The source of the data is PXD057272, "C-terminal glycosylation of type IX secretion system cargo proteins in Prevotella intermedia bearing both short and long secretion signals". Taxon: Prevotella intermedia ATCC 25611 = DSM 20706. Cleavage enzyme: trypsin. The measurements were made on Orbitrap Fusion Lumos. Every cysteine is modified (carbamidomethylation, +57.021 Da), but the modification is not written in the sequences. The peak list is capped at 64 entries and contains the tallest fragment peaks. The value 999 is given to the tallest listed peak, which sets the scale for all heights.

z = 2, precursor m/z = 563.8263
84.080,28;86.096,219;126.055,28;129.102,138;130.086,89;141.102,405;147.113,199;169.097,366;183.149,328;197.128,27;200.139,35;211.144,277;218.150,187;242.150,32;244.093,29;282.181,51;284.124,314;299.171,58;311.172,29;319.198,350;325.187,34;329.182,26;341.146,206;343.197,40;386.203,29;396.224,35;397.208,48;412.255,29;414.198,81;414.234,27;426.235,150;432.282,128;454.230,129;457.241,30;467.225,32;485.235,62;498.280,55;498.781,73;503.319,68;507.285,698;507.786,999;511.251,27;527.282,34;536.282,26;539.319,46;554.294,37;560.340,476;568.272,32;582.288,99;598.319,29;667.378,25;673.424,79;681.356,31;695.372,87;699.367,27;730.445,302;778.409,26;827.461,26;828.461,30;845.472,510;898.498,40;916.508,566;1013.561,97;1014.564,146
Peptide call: LPADGIGAITAK
Posterior probability: 99%
Elemental formula: C50H87N13O16
Calculated monoisotopic mass: 1125.6394 Da
Error: -1.2 ppm
Explained intensity: 77%
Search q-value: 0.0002
Precursor neutral mass: 1125.638 Da
Peptide ends: one end was not made by the enzyme
Annotated peaks: [(84.080, "Imm-K-NH3"), (86.096, "Imm-L/I"), (129.102, "y1-H2O"), (130.086, "y1-NH3"), (141.102, "internal PA-CO"), (147.113, "y1"), (169.097, "internal PA"), (183.149, "a2"), (200.139, "y2-H2O"), (211.144, "b2"), (218.150, "y2"), (242.150, "internal IGA"), (244.093, "internal ADG"), (282.181, "b3"), (284.124, "internal PAD"), (299.171, "internal GIGA"), (319.198, "y3"), (341.146, "internal PADG"), (343.197, "internal GAIT"), (397.208, "b4"), (414.234, "y9-H2O²⁺"), (426.235, "a5"), (432.282, "y4"), (454.230, "b5"), (498.280, "y11-H2O²⁺"), (503.319, "y5"), (507.285, "y11²⁺"), (511.251, "internal PADGIG"), (560.340, "y6"), (667.378, "a8"), (673.424, "y7"), (695.372, "b8"), (730.445, "y8"), (827.461, "y9-H2O"), (845.472, "y9"), (898.498, "y10-H2O"), (916.508, "y10"), (1013.561, "y11")]